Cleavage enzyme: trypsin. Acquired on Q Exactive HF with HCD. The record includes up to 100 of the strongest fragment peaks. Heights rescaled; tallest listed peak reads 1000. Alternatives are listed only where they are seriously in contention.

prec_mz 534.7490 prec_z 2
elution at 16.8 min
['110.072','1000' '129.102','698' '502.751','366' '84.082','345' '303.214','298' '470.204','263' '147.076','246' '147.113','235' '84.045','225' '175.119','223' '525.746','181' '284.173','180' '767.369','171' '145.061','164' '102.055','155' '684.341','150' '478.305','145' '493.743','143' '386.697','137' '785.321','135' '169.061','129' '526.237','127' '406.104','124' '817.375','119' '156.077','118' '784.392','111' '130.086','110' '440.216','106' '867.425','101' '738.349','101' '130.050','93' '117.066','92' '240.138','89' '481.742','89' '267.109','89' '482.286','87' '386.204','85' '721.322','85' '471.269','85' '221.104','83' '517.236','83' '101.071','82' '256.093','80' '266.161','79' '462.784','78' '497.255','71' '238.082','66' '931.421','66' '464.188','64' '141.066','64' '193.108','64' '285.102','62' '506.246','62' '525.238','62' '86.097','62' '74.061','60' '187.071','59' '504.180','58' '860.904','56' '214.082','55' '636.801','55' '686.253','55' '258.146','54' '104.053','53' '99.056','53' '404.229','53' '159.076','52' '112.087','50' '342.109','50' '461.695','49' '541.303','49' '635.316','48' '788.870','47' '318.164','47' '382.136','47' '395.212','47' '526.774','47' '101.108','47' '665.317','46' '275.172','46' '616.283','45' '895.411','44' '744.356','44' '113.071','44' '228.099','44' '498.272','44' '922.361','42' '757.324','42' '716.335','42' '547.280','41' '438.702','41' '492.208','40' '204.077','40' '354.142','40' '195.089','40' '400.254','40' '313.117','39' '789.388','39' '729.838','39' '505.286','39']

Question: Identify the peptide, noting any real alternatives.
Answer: {"HM(ox)NETGVHK": "high, 99%"}

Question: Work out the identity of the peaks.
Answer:
mz,ion
74.061,Imm-T
84.045,Imm-E-H2O
84.082,Imm-K-NH3
101.108,Imm-K
102.055,Imm-E
104.053,Imm-M
110.072,Imm-H
129.102,y(1)-H2O
130.086,y(1)-NH3
147.113,y(1)
221.104,b(2)-CH4SO
258.146,int(TGV)
266.161,y(2)-H2O
284.173,y(2)
285.102,b(2)
461.695,b(8)^2
464.188,b(4)-CH4SO
502.751,p-CH4SO^2
525.746,p-H2O^2
526.237,p-NH3^2
541.303,y(5)
686.253,b(6)
721.322,b(7)-CH4SO
757.324,a(7)
767.369,y(7)-NH3
784.392,y(7)
785.321,b(7)
867.425,y(8)-CH4SO
931.421,y(8)

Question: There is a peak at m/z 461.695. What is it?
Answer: m/z 461.695: b(8)^2, the first 8 residues (HMNETGVH), charge 2+.

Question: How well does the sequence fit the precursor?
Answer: With a calculated m/z of 534.7482, the error comes to +1.5 ppm.

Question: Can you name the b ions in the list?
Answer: b2, b6, b7 and b8.

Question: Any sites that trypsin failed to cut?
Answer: No, none.